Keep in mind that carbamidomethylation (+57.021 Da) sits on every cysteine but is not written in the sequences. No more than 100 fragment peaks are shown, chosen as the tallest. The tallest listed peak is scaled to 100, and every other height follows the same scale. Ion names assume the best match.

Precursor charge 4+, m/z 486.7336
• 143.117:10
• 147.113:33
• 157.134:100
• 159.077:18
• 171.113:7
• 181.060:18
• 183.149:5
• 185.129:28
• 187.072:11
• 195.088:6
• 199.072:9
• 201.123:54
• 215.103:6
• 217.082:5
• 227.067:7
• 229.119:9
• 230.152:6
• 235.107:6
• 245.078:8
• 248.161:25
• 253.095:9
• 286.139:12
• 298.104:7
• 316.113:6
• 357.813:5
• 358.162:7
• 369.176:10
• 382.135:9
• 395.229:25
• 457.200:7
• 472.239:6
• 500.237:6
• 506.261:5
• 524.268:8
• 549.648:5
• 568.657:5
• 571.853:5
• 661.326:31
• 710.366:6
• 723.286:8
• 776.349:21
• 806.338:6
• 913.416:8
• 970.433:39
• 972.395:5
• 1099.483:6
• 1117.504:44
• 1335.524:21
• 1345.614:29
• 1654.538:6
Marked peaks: 147.113 = y1, 248.161 = y2, 395.229 = y3, 524.268 = y4, 661.326 = y5, 776.349 = y6, 913.416 = y7, 970.433 = y8, 1117.504 = y9, 1345.614 = y11, 185.129 = b2, 500.237 = b5, 230.152 = y2-H2O, 506.261 = y4-H2O, 1099.483 = y9-H2O, 157.134 = a2, 472.239 = a5, 143.117 = internal AV-CO, 159.077 = internal DA-CO, 171.113 = internal AV, 187.072 = internal DA, 195.088 = internal GH, 201.123 = internal DL-CO, 215.103 = internal VD, 217.082 = internal ED-CO, 227.067 = internal ED-H2O, 229.119 = internal DL, 245.078 = internal ED, 253.095 = internal HD, 286.139 = internal DAV, 298.104 = internal EDA-H2O, 316.113 = internal EDA, 358.162 = internal LED, 382.135 = internal DHE
Call: ALEDAVDLFGHDHEFTK (0.99)
Formula: C87H126N22O29
Mass error: -0.4 ppm
Matched intensity: 83%
From protein: Leukotriene A(4) hydrolase (BJF96_g2708, A0A2J8CB68)
Residues: 345-361

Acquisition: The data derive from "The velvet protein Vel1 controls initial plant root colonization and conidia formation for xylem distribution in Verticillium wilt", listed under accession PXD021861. Sample source (organism): Verticillium dahliae JR2. Proteolytic enzyme: trypsin. MS used: Q Exactive HF. The software merged each recognised isotope cluster into one peak at charge 1.